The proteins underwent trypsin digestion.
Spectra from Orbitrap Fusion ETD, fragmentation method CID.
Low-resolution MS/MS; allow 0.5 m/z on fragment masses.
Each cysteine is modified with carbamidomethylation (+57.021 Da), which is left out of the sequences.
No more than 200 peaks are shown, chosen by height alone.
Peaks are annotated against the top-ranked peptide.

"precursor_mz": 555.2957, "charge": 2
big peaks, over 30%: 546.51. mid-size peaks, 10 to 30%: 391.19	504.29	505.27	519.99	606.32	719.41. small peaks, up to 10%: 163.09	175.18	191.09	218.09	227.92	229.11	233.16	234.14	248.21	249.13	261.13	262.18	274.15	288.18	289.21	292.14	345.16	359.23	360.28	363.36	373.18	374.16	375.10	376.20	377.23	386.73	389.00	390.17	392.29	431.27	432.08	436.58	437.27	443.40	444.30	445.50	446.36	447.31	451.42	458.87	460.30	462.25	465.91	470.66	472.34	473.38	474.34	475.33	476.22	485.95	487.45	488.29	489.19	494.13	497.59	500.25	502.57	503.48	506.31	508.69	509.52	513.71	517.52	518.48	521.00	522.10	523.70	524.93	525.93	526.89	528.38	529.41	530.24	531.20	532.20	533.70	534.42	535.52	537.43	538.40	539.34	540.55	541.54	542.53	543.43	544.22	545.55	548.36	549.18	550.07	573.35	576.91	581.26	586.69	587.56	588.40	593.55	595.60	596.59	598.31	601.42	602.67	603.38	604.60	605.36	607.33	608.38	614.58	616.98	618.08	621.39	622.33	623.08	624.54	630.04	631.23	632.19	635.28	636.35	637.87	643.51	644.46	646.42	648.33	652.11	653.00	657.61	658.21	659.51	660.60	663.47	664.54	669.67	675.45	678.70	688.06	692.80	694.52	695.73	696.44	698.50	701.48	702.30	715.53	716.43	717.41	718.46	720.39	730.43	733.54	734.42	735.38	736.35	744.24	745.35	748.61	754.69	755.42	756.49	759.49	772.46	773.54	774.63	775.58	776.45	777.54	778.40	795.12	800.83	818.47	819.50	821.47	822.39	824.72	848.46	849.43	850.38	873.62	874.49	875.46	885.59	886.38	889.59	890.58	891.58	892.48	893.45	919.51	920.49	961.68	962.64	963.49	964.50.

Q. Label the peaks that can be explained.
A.
- 218.09: y(2) +AK
- 289.21: y(3) +A
- 376.20: y(4) +S
- 505.27: y(5) +E
- 606.32: y(6) +T
- 719.41: y(7) +L
- 818.47: y(8) +V
- 919.51: y(9) +T
- 292.14: b(2) +(carb)-FT
- 391.19: b(3) +V
- 504.29: b(4) +L
- 605.36: b(5) +T
- 734.42: b(6) +E
- 821.47: b(7) +S
- 892.48: b(8) +A
- 963.49: b(9) +A
- 359.23: y(4)-NH3
- 373.18: b(3)-H2O
- 716.43: b(6)-H2O
- 874.49: b(8)-H2O
- 546.51: precursor-H2O++
- 360.28: y(4)-NH3 isotope
- 374.16: b(3)-H2O isotope
- 377.23: y(4) isotope
- 392.29: b(3) isotope
- 506.31: y(5) isotope
- 607.33: y(6) isotope
- 717.41: b(6)-H2O isotope
- 720.39: y(7) isotope
- 819.50: y(8) isotope
- 822.39: b(7) isotope
- 875.46: b(8)-H2O isotope
- 893.45: b(8) isotope
- 920.49: y(9) isotope
- 964.50: b(9) isotope

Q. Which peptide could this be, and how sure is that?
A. (carb)-FTVLTESAAK [85%]

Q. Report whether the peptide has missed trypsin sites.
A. None.

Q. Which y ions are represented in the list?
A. y2, y3, y4, y5, y6, y7, y8 and y9.

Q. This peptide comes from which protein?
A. Neurofilament light polypeptide (Nefl, P08551), residues 285 to 294.